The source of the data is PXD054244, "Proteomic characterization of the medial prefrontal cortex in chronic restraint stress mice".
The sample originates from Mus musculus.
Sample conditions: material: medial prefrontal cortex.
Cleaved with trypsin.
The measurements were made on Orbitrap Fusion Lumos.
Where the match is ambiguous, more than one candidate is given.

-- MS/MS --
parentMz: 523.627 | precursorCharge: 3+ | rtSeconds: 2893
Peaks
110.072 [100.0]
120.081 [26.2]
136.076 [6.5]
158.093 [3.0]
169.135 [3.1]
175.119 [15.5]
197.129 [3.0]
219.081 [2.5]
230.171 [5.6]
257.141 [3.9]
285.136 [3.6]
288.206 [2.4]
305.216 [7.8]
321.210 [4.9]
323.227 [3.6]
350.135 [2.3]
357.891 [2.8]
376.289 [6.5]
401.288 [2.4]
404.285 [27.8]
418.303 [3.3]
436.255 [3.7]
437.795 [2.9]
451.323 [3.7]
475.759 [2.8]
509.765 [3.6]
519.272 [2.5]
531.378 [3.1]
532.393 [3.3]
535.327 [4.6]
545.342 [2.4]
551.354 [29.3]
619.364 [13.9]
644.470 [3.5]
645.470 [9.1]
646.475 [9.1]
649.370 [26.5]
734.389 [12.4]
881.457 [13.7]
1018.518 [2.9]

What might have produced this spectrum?
[TMTpro]-VFHFDSMLLR [99%]

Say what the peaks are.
{"110.07": "Imm-H", "120.08": "Imm-F", "158.09": "y1-NH3", "175.12": "y1", "219.08": "int(SM)", "257.14": "int(FH-CO)", "285.14": "int(FH)", "288.21": "y2", "305.22": "intact tag", "350.14": "int(FDS)", "376.29": "a1", "401.29": "y3", "404.29": "b1", "475.76": "b5++", "509.77": "y8++", "519.27": "b6++", "551.35": "b2", "619.36": "y5", "734.39": "y6", "881.46": "y7", "1018.52": "y8"}